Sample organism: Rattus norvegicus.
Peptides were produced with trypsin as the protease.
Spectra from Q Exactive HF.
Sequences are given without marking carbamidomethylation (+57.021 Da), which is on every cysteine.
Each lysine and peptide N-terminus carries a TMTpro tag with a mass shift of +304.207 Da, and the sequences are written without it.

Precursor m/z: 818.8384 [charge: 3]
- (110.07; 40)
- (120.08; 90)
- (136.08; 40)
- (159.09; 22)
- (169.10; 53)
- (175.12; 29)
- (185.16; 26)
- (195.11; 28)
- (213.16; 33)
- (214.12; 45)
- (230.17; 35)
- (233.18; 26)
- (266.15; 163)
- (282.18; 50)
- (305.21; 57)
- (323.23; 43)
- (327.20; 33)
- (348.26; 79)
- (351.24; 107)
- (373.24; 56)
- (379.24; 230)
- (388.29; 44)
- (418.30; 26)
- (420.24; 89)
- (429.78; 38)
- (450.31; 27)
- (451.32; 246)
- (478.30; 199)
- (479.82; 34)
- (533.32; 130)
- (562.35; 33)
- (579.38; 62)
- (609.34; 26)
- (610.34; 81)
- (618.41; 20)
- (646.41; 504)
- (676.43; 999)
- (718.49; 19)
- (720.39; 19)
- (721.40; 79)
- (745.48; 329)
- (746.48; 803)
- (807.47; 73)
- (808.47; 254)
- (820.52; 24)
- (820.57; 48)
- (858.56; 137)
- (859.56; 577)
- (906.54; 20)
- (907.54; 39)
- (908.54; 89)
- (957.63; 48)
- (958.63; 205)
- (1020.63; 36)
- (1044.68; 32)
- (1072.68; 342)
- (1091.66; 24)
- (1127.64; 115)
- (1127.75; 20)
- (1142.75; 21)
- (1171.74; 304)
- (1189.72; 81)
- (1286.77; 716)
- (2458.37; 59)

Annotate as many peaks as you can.
y1 451.32 | y2 579.38 | y3 676.43 | y4 807.47 | y5 906.54 | b1 420.24 | b2 533.32 | b3 646.41 | b4 745.48 | b5 858.56 | b6 957.63 | y2-NH3 562.35 | a3 618.41 | internal PPA 266.15 | internal PAI 282.18 | internal IVN 327.20 | internal PPAI 379.24 | internal PPAIV 478.30 | internal PPAIVM 609.34 | whole tag 305.21

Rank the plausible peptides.
DIIVIVNVPPAIVMPQK (confidence 0.99)

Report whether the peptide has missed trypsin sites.
It has none.